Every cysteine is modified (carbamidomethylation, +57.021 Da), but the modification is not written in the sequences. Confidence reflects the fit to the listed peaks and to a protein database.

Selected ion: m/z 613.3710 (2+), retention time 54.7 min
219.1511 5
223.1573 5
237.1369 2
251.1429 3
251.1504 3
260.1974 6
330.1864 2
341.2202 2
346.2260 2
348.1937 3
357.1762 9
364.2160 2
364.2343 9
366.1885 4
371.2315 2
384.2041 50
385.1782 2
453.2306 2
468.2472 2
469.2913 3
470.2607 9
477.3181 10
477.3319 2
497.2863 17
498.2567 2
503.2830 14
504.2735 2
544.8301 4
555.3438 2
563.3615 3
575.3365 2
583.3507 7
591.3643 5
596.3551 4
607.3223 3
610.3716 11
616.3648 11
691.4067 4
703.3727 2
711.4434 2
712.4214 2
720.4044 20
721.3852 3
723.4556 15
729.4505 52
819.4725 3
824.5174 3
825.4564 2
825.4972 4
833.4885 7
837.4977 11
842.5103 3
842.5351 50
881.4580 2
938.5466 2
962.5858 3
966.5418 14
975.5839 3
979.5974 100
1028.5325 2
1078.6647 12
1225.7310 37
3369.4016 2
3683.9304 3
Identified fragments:
a2 219.1511
internal-HI-CO 223.1573
internal-VH 237.1369
internal-HI 251.1504
y2 260.1974
internal-LLN 341.2202
internal-LNE 357.1762
internal-HIL 364.2343
b3-H2O 366.1885
y3-H2O 371.2315
b3 384.2041
a4 469.2913
internal-LLNE 470.2607
internal-HILL 477.3181
b4 497.2863
y4 503.2830
b5 610.3716
y5 616.3648
y6-H2O 711.4434
y6-NH3 712.4214
b6 723.4556
y6 729.4505
y7-H2O 824.5174
b7 837.4977
y7 842.5351
a8 938.5466
b8 966.5418
y8 979.5974
y9 1078.6647
parent 1225.7310
Top hit: FVHILLNELK
Probability: 99%
Modifications: none; Monoisotopic mass: 1224.7230 Da; Error: +3.6 ppm; Backbone bonds with an ion: 8 of 9; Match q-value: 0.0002; Order not shown by the fragments: L9-K10

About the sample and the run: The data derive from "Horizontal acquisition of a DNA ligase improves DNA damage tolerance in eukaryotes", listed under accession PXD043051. The sample is from Adineta vaga. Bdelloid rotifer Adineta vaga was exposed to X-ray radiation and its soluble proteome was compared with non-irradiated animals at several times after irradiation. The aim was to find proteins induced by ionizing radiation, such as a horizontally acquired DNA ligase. Sample conditions: material: whole animal soluble protein extract. Digestion of the proteins employed trypsin. Spectra were acquired on timsTOF Pro.